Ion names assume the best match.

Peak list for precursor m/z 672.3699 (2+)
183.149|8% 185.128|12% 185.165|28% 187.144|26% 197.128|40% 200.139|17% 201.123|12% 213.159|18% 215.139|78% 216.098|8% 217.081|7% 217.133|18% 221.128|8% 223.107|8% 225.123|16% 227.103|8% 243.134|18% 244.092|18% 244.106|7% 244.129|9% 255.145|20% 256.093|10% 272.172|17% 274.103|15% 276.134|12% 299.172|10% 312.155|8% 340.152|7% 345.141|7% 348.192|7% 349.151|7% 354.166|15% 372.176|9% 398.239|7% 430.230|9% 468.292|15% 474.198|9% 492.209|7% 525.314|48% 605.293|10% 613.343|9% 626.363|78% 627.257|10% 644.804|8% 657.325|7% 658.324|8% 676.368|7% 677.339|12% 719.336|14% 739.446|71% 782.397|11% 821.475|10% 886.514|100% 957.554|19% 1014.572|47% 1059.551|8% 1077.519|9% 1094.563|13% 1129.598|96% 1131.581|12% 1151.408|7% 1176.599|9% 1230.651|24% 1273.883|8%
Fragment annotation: 272.172 is y2 +PR, 468.292 is y4 +PV, 525.314 is y5 +G, 626.363 is y6 +T, 739.446 is y7 +L, 886.514 is y8 +F, 957.554 is y9 +A, 1014.572 is y10 +G, 1129.598 is y11 +D, 1230.651 is y12 +T, 215.139 is b2 +LT, 605.293 is b6, 255.145 is y2-NH3, 197.128 is b2-H2O, 312.155 is b3-H2O, 187.144 is a2, 217.081 is int. TD, 244.092 is int. DGA, 256.093 is int. TDG-H2O, 274.103 is int. TDG, 276.134 is int. GAF, 345.141 is int. TDGA
Sequences that fit:
1. LTDGAFLTGPVPR	0.99
Chemical formula: C61H98N16O18
Calculated mass: 1342.7245 Da
Mass error: +0.6 ppm
Share of listed intensity explained: 63%
Bond coverage: 10 of 12
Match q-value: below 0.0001
From protein: Metallo-beta-lactamase domain-containing protein (CT0187, Q8KFY3)
Position in protein: 132-144
Protein's organism: Chlorobaculum tepidum
Neutral mass: 1342.725 Da

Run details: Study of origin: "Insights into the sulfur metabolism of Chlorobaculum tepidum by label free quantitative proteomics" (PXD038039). Sample: Chlorobaculum tepidum TLS. Recorded for this sample: material: whole cell lysate; time: 40 hours post incubation. The digest was prepared with trypsin. Which fragmentation method? HCD.